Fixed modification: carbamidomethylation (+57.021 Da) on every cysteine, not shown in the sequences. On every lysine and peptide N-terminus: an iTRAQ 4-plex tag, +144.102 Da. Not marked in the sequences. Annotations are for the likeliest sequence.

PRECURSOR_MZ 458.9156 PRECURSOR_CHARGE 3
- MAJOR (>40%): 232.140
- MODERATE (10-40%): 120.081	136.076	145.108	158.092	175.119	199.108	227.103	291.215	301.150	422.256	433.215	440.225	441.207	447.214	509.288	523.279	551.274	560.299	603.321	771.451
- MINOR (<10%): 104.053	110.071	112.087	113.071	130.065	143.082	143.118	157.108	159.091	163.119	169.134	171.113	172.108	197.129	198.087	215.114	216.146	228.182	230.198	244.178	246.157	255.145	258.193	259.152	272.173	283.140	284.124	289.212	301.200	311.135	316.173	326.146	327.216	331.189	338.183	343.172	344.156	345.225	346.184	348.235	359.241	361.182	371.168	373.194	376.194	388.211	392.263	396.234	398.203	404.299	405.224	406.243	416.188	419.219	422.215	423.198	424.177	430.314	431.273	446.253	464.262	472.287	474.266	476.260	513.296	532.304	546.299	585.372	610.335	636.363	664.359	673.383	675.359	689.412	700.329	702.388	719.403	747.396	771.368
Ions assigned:
291.22	y1 +K
422.26	y2 +M
509.29	y3 +S
255.15	y3^2
610.34	y4 +T
331.19	b1 +W
388.21	b2 +G
551.27	b3 +Y
664.36	b4 +L
747.40	b5-H2O
523.28	a3
636.36	a4
104.05	imm(M)
136.08	imm(Y)
159.09	imm(W)
145.11	cleaved tag
Likeliest peptide: WGYLTTSMK
ID confidence: 99%
Modified residues: only the fixed ones
Elemental formula: C58[13C]6H99N13[15N]2O16S
Monoisotopic mass: 1373.7257 Da
Precursor mass error: -0.5 ppm
Explained intensity: 22%
Backbone bonds with an ion: 8 of 8
Protein match: Ciliary microtubule inner protein 1 (Cimip1, Q9DA42)
Location: 41-49
Stretches of unproven order: none

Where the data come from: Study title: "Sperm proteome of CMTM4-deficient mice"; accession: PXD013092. Sample: Mus musculus. Conditions of this sample: material: sperm; itraq mix: Cmtm4 knockout and wild type. The digestion used trypsin. For these measurements the instrument was Q Exactive.